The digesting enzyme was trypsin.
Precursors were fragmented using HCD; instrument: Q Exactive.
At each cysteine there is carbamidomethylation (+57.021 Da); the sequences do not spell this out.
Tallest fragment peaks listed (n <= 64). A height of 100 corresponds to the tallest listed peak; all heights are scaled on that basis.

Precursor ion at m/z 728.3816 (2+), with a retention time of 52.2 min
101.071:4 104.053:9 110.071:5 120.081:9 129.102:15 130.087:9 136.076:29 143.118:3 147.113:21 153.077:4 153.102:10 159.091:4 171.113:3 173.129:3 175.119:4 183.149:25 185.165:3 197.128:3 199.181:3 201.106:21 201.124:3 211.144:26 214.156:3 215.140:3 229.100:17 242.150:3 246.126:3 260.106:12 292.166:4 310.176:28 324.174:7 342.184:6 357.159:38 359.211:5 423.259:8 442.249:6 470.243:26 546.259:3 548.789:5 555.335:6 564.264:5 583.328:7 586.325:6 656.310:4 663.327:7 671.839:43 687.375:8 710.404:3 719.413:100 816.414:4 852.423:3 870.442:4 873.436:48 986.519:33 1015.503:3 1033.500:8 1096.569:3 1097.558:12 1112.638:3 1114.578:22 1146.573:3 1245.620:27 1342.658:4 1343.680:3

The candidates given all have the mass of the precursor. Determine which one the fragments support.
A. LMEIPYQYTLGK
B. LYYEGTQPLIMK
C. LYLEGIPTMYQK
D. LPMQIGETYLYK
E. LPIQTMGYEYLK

Which one? D, LPMQIGETYLYK.

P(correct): 99%
Explained peaks: 101.071 (immonium Q) | 104.053 (immonium M) | 129.102 (y(1)-H2O) | 130.087 (y(1)-NH3) | 136.076 (immonium Y) | 143.118 (int. IG-CO) | 147.113 (y(1)) | 171.113 (int. IG) | 183.149 (a(2)) | 201.106 (int. PM-CO) | 211.144 (b(2)) | 214.156 (int. QI-CO) | 229.100 (int. PM) | 242.150 (int. QI) | 260.106 (int. MQ) | 292.166 (y(2)-H2O) | 310.176 (y(2)) | 324.174 (b(3)-H2O) | 342.184 (b(3)) | 357.159 (int. PMQ) | 423.259 (y(3)) | 442.249 (a(4)) | 470.243 (b(4)) | 548.789 (y(9)-H2O++) | 555.335 (a(5)) | 583.328 (b(5)) | 586.325 (y(4)) | 656.310 (int. PMQIGE) | 663.327 (y(11)-NH3++) | 671.839 (y(11)++) | 687.375 (y(5)) | 816.414 (y(6)) | 852.423 (b(8)-H2O) | 870.442 (b(8)) | 873.436 (y(7)) | 986.519 (y(8)) | 1033.500 (b(9)) | 1096.569 (y(9)-H2O) | 1097.558 (y(9)-NH3) | 1114.578 (y(9)) | 1245.620 (y(10)) | 1342.658 (y(11))